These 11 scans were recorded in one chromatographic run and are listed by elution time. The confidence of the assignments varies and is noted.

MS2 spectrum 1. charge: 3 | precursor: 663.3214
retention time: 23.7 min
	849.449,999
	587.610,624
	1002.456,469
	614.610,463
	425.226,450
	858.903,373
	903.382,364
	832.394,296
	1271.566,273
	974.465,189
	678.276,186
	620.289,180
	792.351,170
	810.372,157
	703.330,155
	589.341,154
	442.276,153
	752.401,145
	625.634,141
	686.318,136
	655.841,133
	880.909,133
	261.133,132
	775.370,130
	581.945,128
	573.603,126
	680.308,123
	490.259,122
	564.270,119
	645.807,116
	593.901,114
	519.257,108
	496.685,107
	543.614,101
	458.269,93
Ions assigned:
- 490.259: y5
- 589.341: y6
- 752.401: y7
- 849.449: y8
- 425.226: y8++
- 655.841: y12++
- 832.394: y15++
- 880.909: y16++
- 587.610: y16+++
- 678.276: b6
- 903.382: b8
- 1002.456: b9
Best hit: INPDVDPQVHPYVATGNK plus an aluminium ion in place of three protons (+23.958 Da), site not determined, 0.90

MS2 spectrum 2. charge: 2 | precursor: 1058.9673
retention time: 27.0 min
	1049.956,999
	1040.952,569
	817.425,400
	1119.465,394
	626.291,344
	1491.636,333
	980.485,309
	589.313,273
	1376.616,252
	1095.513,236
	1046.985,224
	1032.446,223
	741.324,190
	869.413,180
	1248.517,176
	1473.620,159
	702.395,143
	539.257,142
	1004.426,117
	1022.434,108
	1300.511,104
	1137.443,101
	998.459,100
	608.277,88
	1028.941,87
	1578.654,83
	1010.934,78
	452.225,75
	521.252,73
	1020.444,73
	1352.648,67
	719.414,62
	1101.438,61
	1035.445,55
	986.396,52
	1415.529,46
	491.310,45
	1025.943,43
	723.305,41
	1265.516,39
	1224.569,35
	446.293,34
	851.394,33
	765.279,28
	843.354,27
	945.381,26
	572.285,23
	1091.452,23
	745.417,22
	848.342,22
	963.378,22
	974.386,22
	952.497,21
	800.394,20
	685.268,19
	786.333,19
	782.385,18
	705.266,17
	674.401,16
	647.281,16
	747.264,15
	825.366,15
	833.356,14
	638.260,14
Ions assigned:
- 452.225: y3
- 539.257: y4
- 626.291: y5
- 741.324: y6
- 869.413: y7
- 998.459: y8
- 1137.443: y9
- 1300.511: y10
- 1415.529: y11
- 589.313: b5
- 702.395: b6
- 817.425: b7
- 980.485: b8
- 1119.465: b9
- 1248.517: b10
- 1376.616: b11
- 1491.636: b12
- 1578.654: b13
- 833.356: b14++
- 521.252: y4-H2O
- 608.277: y5-H2O
- 723.305: y6-H2O
- 851.394: y7-H2O
- 572.285: b5-NH3
- 800.394: b7-NH3
- 1473.620: b12-H2O
- 674.401: a6
- 952.497: a8
- 1049.956: p-H2O++
Best hit: RIGFDLDYDEKDSSYNR with an aluminium ion in place of three protons (+23.958 Da) (unlocalised), 0.90

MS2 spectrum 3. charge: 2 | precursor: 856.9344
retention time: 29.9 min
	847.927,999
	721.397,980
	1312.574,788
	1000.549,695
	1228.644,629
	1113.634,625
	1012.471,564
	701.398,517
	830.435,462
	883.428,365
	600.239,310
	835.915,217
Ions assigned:
- 701.398: y6
- 830.435: y7
- 1000.549: y9
- 1113.634: y10
- 1228.644: y11
- 721.397: y13++
- 600.239: b5
- 883.428: b8
- 1012.471: b9
- 1312.574: b12
- 847.927: p-H2O++
Best hit: [Formyl]-NEGRDLAVEGNEIIR, 0.90
Cleavages seen: 7 of 14 | Source protein: Ribulose bisphosphate carboxylase large chain (rbcL, O03042)

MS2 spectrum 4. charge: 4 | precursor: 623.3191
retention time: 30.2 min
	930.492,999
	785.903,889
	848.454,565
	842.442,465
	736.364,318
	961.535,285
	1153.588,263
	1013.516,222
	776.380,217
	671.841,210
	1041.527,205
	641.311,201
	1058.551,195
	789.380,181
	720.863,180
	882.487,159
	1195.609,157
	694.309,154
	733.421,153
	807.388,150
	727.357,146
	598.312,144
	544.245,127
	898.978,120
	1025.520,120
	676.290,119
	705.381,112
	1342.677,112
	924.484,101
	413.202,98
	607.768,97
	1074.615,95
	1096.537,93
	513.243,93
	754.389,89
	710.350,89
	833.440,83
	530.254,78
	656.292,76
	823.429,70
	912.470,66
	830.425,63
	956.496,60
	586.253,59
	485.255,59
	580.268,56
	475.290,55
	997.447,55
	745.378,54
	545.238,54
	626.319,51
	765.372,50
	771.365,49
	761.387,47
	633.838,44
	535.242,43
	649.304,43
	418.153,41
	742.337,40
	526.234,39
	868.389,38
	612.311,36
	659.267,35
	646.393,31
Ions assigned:
- 475.290: y4
- 705.381: y6
- 833.440: y7
- 930.492: y8
- 1058.551: y9
- 1195.609: y10
- 598.312: y10++
- 1342.677: y11
- 671.841: y11++
- 736.364: y12++
- 785.903: y13++
- 842.442: y14++
- 898.978: y15++
- 956.496: y16++
- 1013.516: y17++
- 694.309: b6
- 807.388: b7
- 912.470: y8-H2O
- 1041.527: y9-NH3
- 727.357: y12-H2O++
- 676.290: b6-H2O
- 789.380: b7-H2O
- 656.292: PQTEEA internal
Best hit: YLTSNN[Deamidated]LLVEFHQPQTEEAKK, 0.80; alternatively YLTSN[Deamidated]NLLVEFHQPQTEEAKK, 0.15
The doubt is over which residue is modified.

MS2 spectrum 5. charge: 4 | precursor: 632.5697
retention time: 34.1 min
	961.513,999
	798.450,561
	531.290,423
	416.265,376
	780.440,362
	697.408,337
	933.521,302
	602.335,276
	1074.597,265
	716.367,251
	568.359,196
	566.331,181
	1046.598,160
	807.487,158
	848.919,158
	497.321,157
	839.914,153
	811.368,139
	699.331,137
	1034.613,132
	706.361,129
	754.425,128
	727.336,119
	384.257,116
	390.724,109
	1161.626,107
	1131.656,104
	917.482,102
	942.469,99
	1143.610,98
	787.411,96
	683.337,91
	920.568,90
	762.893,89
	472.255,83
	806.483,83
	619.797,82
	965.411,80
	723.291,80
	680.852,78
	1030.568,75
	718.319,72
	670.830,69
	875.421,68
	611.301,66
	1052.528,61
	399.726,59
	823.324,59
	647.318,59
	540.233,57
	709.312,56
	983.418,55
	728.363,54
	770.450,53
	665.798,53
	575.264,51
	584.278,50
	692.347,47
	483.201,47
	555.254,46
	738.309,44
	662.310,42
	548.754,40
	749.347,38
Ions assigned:
- 416.265: y4
- 531.290: y5
- 602.335: y6
- 716.367: y7
- 787.411: y8
- 983.418: y10
- 548.754: y11++
- 584.278: y12++
- 619.797: y13++
- 727.336: y15++
- 497.321: b4
- 568.359: b5
- 697.408: b6
- 798.450: b7
- 399.726: b7++
- 961.513: b8
- 1074.597: b9
- 1161.626: b10
- 699.331: y7-NH3
- 965.411: y10-H2O
- 483.201: y10-H2O++
- 540.233: y11-NH3++
- 575.264: y12-H2O++
- 718.319: y15-H2O++
- 780.440: b7-H2O
- 390.724: b7-H2O++
- 472.255: b8-H2O++
- 1143.610: b10-H2O
- 770.450: a7
- 933.521: a8
- 1046.598: a9
Best hit: RVQLAETYLSQAALGDANADAIGR with an aluminium ion in place of three protons (+23.958 Da) (unlocalised), 0.90

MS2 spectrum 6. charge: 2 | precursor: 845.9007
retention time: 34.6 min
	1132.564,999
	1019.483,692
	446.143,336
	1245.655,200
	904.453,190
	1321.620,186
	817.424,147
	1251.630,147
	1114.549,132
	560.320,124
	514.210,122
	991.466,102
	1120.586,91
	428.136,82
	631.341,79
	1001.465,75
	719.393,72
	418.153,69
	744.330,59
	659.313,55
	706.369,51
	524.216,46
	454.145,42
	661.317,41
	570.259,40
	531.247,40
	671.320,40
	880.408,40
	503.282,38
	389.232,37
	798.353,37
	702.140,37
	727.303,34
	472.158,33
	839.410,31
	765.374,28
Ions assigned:
- 389.232: y3
- 503.282: y4
- 631.341: y6
- 817.424: y7
- 904.453: y8
- 1019.483: y9
- 1132.564: y10
- 1245.655: y11
- 446.143: b4
- 1001.465: y9-H2O
- 1114.549: y10-H2O
- 428.136: b4-H2O
Best hit: DSNEILN[Deamidated]SWAGNLEK, 0.99
Cleavages seen: 8 of 14

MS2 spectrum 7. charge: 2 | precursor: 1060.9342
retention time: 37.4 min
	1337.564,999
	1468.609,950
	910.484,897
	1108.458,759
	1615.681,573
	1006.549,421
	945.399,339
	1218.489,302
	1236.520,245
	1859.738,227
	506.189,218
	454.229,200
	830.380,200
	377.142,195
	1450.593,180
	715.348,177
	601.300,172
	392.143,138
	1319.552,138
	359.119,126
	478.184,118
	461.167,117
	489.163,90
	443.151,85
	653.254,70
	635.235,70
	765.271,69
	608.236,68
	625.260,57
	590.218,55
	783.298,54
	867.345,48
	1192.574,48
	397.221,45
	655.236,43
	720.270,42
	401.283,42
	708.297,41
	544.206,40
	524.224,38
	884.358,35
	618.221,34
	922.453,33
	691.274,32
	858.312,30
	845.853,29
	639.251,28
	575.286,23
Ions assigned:
- 454.229: y4
- 601.300: y5
- 715.348: y6
- 830.380: y7
- 945.399: y8
- 1108.458: y9
- 1236.520: y10
- 1337.564: y11
- 1468.609: y12
- 1615.681: y13
- 1859.738: y15
- 377.142: b3
- 506.189: b4
- 653.254: b5
- 1218.489: y10-H2O
- 1319.552: y11-H2O
- 1450.593: y12-H2O
- 489.163: b4-NH3
- 867.345: b7-H2O
- 625.260: a5
- 359.119: NDE internal
- 392.143: DEF internal
Best hit: FNDEFMTQYDN[Deamidated]NFGYSK, 0.90; alternatively FNDEFMTQYDNN[Deamidated]FGYSK, 0.05
The doubt is over which residue is modified.
Cleavages seen: 12 of 16 | Source protein: Glutamate--glyoxylate aminotransferase 1 (GGAT1, Q9LR30)

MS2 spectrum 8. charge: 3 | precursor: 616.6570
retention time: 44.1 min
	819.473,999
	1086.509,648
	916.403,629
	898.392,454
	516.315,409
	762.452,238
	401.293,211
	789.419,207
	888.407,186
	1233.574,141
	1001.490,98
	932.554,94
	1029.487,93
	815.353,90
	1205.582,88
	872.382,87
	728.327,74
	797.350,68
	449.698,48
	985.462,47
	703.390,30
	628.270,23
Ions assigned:
- 516.315: y4
- 762.452: y6
- 819.473: y7
- 932.554: y8
- 703.390: y12++
- 789.419: y14++
- 728.327: b6
- 815.353: b7
- 916.403: b8
- 1029.487: b9
- 1086.509: b10
- 1233.574: b11
- 797.350: b7-H2O
- 898.392: b8-H2O
- 449.698: b8-H2O++
- 888.407: a8
- 1001.490: a9
- 1205.582: a11
Best hit: [Formyl]-LEGDRESTLGFVDLLR, 0.85
Cleavages seen: 9 of 15 | Source protein: Ribulose bisphosphate carboxylase large chain (rbcL, O03042)

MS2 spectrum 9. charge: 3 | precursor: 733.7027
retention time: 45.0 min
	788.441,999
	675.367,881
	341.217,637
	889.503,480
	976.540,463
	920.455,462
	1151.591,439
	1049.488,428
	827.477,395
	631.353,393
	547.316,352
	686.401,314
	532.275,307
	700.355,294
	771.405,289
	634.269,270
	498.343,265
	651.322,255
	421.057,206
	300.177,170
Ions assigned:
- 547.316: y5
- 675.367: y6
- 788.441: y7
- 889.503: y8
- 976.540: y9
- 532.275: b4
- 631.353: b5
- 920.455: b8
- 1049.488: b9
- 700.355: b6-H2O
- 771.405: b7-H2O
Best hit: [Formyl]-LKDFVSAMESSSTIQSEIAK, 0.30

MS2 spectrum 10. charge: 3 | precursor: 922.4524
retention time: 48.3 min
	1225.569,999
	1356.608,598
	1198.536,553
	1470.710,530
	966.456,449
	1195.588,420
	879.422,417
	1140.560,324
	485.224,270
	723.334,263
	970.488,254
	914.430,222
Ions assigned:
- 723.334: y5
- 879.422: y7
- 966.456: y8
- 1198.536: y10
- 1356.608: y12
- 1225.569: y22++
Best hit: LTTPSFGDLNHLISATMSGVTC[Carbamidomethyl]C[Carbamidomethyl]LR[Methyl], 0.40

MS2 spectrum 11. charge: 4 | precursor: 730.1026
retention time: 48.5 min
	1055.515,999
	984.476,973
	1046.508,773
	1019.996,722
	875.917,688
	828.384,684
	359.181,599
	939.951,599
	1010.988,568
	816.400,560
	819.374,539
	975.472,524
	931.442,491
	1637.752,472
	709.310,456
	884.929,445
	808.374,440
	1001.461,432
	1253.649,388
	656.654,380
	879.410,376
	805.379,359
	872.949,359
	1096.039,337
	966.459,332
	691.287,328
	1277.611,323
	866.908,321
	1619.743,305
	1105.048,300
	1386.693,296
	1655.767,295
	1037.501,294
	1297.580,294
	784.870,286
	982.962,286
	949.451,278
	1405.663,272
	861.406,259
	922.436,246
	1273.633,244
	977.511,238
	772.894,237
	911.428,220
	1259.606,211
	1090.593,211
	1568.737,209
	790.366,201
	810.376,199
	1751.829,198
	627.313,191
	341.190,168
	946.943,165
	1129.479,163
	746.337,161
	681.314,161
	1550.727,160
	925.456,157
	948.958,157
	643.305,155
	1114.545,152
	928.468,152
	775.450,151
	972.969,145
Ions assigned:
- 775.450: y6
- 1001.461: y8
- 1114.545: y9
- 1277.611: y10
- 1405.663: y11
- 1568.737: y12
- 784.870: y12++
- 1655.767: y13
- 828.384: y13++
- 884.929: y14++
- 948.958: y15++
- 984.476: y16++
- 656.654: y16+++
- 1019.996: y17++
- 1055.515: y18++
- 1105.048: y19++
- 709.310: b6
- 808.374: b7
- 879.410: b8
- 1259.606: y10-H2O
- 1550.727: y12-H2O
- 1637.752: y13-H2O
- 819.374: y13-H2O++
- 1751.829: y14-NH3
- 875.917: y14-H2O++
- 939.951: y15-H2O++
- 975.472: y16-H2O++
- 1010.988: y17-H2O++
- 1046.508: y18-H2O++
- 1096.039: y19-H2O++
- 790.366: b7-H2O
- 861.406: b8-H2O
- 681.314: a6
Best hit: YTDESLVAAAQLSYQYISDRFLPDK with an aluminium ion in place of three protons (+23.958 Da); the site is not settled, 0.90
Source protein: Chaperone protein ClpC1, chloroplastic (CLPC1, Q9FI56)

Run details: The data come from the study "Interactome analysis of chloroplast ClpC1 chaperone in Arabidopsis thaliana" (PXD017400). Sample species: Arabidopsis thaliana. Protease: trypsin. The peptides were measured on Q Exactive.